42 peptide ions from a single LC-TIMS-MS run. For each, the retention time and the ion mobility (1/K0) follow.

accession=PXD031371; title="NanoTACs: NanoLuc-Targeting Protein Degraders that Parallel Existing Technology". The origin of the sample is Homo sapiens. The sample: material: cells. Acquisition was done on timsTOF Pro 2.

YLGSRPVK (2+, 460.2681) RT 12.9 min; 1/K0 = 0.793
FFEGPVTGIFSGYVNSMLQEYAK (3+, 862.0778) RT 116.7 min; 1/K0 = 0.962
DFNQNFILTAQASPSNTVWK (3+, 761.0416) RT 99.0 min; 1/K0 = 0.977
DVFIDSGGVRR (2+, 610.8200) RT 50.3 min; 1/K0 = 0.904
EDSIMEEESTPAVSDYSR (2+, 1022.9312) RT 71.5 min; 1/K0 = 1.118
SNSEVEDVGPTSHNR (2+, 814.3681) RT 34.2 min; 1/K0 = 0.992
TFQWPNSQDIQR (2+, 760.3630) RT 72.3 min; 1/K0 = 0.988
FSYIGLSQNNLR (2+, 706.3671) RT 76.5 min; 1/K0 = 0.973
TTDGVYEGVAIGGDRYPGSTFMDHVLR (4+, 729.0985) RT 93.8 min; 1/K0 = 0.971
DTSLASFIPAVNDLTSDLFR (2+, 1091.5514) RT 118.6 min; 1/K0 = 1.203
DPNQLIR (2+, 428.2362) RT 42.5 min; 1/K0 = 0.770
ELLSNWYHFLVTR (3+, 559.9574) RT 104.6 min; 1/K0 = 0.818
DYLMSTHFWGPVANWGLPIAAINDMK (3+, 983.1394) RT 114.5 min; 1/K0 = 0.996
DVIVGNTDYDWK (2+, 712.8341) RT 78.0 min; 1/K0 = 0.953
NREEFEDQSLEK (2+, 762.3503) RT 41.4 min; 1/K0 = 0.973
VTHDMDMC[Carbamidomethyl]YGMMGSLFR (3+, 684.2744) RT 94.5 min; 1/K0 = 0.855
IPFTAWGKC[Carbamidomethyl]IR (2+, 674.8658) RT 88.1 min; 1/K0 = 0.958
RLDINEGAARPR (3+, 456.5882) RT 36.7 min; 1/K0 = 0.817
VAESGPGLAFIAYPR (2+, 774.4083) RT 89.4 min; 1/K0 = 1.125
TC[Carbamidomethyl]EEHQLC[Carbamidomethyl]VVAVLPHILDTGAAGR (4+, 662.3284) RT 95.0 min; 1/K0 = 0.899
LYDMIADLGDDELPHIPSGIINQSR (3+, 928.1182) RT 106.5 min; 1/K0 = 0.982
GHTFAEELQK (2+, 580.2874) RT 41.1 min; 1/K0 = 0.906
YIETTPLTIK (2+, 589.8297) RT 66.7 min; 1/K0 = 0.894
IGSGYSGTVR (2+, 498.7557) RT 36.9 min; 1/K0 = 0.806
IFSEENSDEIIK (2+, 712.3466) RT 65.8 min; 1/K0 = 0.953
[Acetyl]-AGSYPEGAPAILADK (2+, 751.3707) RT 86.9 min; 1/K0 = 1.000
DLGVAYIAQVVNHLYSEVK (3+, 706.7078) RT 115.1 min; 1/K0 = 0.930
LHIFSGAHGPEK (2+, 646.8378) RT 40.6 min; 1/K0 = 0.953
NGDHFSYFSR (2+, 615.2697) RT 49.1 min; 1/K0 = 0.906
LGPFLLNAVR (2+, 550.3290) RT 89.9 min; 1/K0 = 0.886
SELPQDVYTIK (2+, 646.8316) RT 68.3 min; 1/K0 = 0.920
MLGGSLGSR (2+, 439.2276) RT 38.1 min; 1/K0 = 0.769
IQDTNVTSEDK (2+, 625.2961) RT 34.3 min; 1/K0 = 0.890
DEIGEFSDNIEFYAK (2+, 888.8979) RT 96.5 min; 1/K0 = 1.100
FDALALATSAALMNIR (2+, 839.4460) RT 109.9 min; 1/K0 = 1.185
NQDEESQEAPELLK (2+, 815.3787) RT 57.0 min; 1/K0 = 1.034
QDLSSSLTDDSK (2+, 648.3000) RT 48.0 min; 1/K0 = 0.920
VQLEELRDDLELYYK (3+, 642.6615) RT 95.6 min; 1/K0 = 0.876
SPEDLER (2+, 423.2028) RT 33.0 min; 1/K0 = 0.762
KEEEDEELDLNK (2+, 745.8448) RT 42.2 min; 1/K0 = 0.958
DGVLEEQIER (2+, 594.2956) RT 59.9 min; 1/K0 = 0.859
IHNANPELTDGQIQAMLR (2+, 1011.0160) RT 78.1 min; 1/K0 = 1.145